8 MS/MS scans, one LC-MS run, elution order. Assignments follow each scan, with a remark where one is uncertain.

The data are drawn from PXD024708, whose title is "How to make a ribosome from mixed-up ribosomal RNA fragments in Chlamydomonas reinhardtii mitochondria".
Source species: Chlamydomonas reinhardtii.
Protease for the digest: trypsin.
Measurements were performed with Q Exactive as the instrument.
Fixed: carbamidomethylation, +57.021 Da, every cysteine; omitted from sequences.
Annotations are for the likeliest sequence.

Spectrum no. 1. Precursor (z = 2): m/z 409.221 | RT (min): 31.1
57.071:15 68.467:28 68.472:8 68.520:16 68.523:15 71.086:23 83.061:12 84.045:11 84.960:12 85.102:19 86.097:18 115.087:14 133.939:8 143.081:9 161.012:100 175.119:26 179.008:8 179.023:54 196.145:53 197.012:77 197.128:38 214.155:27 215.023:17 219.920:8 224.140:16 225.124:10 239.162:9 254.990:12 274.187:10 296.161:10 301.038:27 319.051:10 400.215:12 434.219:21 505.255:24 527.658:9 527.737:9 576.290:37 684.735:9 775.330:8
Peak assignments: 175.119 [y1], 274.187 [y2], 434.219 [y3], 505.255 [y4], 576.290 [y5], 224.140 [b2-H2O], 225.124 [b2-NH3], 296.161 [b3-NH3], 214.155 [a2], 400.215 [precursor-H2O(2+)], 84.045 [imm(Q-NH3)], 86.097 [imm(L/I)]
Possible sequences:
1) QLAACVR, probability 90%
Calculated monoisotopic mass: 816.4276 Da

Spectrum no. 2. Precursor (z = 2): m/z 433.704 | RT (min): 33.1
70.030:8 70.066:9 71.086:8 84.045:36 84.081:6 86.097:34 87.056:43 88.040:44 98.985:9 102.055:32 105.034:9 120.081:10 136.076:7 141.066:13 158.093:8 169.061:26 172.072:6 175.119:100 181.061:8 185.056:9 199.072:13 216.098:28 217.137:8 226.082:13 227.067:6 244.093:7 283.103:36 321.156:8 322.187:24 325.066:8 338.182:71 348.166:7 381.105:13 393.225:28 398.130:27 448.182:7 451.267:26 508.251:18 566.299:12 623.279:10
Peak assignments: 175.119 [y1], 338.182 [y2], 451.267 [y3], 566.299 [y4], 158.093 [y1-NH3], 321.156 [y2-NH3], 169.061 [b2-H2O], 283.103 [b3-H2O], 398.130 [b4-H2O], 102.055 [a1], 172.072 [GN internal], 84.045 [imm(E-H2O)], 86.097 [imm(L/I)], 87.056 [imm(N)], 88.040 [imm(D)], 136.076 [imm(Y)]
Possible sequences:
1) EGNDLYR, probability 85%
Calculated monoisotopic mass: 865.3930 Da

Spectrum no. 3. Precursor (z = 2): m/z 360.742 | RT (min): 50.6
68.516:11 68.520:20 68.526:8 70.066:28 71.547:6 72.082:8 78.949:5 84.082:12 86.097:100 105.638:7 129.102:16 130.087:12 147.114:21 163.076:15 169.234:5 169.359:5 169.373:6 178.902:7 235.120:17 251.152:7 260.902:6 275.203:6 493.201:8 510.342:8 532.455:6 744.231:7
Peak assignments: none made
Possible sequences: unknown

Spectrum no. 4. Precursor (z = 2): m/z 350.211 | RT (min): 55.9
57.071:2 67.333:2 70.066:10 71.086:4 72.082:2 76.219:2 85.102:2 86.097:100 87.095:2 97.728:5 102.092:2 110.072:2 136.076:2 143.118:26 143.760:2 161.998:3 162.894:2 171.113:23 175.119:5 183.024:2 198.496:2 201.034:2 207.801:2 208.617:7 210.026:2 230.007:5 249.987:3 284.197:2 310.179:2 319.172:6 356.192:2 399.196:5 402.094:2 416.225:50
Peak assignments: 175.119 [y1], 319.172 [y3], 416.225 [y4], 208.617 [y4(2+)], 171.113 [b2], 284.197 [b3], 399.196 [y4-NH3], 143.118 [a2], 70.066 [imm(P)], 86.097 [imm(L/I)]
Possible sequences:
1) GLLPGSR, probability 40%

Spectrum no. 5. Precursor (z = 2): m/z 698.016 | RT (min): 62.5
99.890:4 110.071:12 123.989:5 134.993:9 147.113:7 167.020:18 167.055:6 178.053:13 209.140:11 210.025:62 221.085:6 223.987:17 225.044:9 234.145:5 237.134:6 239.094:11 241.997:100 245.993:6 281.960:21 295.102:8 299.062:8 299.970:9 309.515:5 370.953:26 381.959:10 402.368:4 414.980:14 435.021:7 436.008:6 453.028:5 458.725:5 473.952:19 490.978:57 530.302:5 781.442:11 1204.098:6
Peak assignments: none made
Possible sequences: no peptide assigned

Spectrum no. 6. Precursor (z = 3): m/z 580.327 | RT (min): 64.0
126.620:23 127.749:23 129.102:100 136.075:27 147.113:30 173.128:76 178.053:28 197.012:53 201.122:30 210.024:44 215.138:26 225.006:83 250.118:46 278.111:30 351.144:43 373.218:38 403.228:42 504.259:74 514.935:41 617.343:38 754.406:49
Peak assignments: none made
Possible sequences: not identified

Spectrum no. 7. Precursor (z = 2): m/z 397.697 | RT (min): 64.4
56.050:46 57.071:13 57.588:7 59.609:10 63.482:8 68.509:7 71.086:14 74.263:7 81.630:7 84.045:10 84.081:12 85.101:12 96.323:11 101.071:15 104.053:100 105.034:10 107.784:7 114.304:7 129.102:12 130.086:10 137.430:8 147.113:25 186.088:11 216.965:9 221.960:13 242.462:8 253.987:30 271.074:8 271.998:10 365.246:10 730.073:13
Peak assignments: none made
Possible sequences: no confident match

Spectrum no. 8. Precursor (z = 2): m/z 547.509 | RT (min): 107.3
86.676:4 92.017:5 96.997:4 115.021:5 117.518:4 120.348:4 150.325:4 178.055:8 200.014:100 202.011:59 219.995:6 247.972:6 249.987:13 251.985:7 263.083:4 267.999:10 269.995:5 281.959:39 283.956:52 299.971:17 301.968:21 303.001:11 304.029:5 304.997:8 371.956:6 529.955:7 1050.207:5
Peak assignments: none made
Possible sequences: unassigned